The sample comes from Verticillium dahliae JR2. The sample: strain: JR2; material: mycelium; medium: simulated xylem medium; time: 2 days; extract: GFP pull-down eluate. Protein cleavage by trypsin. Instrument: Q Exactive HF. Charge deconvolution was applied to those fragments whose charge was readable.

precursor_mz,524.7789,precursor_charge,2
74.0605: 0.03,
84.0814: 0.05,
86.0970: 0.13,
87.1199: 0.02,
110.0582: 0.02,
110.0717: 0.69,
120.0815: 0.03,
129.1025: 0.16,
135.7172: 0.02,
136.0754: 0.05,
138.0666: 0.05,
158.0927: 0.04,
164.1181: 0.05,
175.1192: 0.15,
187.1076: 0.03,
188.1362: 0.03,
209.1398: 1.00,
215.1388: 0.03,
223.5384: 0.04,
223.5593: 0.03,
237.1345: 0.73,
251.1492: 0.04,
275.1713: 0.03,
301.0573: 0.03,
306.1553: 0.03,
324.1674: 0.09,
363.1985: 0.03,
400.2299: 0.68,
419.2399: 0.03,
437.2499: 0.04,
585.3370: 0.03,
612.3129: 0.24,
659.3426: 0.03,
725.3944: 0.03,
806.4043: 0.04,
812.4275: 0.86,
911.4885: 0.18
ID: HVSLPDGPAR (0.99)
Mods: none | Elemental formula: C45H73N15O14 | Precursor error: -2.8 ppm | Intensity explained: 86% | Bonds covered: 6 of 9 | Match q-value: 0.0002 | Specificity: one end was not made by the enzyme | Stretches of unproven order: P5-D6, G7-A9
Assignments:
74.0605: 0.03 <none>,
84.0814: 0.05 <none>,
86.0970: 0.13 <imm(L/I)>,
87.1199: 0.02 <none>,
110.0582: 0.02 <none>,
110.0717: 0.69 <imm(H)>,
120.0815: 0.03 <none>,
129.1025: 0.16 <none>,
135.7172: 0.02 <none>,
136.0754: 0.05 <none>,
138.0666: 0.05 <none>,
158.0927: 0.04 <y1-17>,
164.1181: 0.05 <none>,
175.1192: 0.15 <y1>,
187.1076: 0.03 <int(VS)>,
188.1362: 0.03 <none>,
209.1398: 1.00 <a2>,
215.1388: 0.03 <none>,
223.5384: 0.04 <none>,
223.5593: 0.03 <none>,
237.1345: 0.73 <b2>,
251.1492: 0.04 <none>,
275.1713: 0.03 <none>,
301.0573: 0.03 <none>,
306.1553: 0.03 <b3-18>,
324.1674: 0.09 <b3>,
363.1985: 0.03 <y7^2>,
400.2299: 0.68 <y4>,
419.2399: 0.03 <b4-18>,
437.2499: 0.04 <b4>,
585.3370: 0.03 <none>,
612.3129: 0.24 <y6>,
659.3426: 0.03 <none>,
725.3944: 0.03 <y7>,
806.4043: 0.04 <none>,
812.4275: 0.86 <y8>,
911.4885: 0.18 <y9>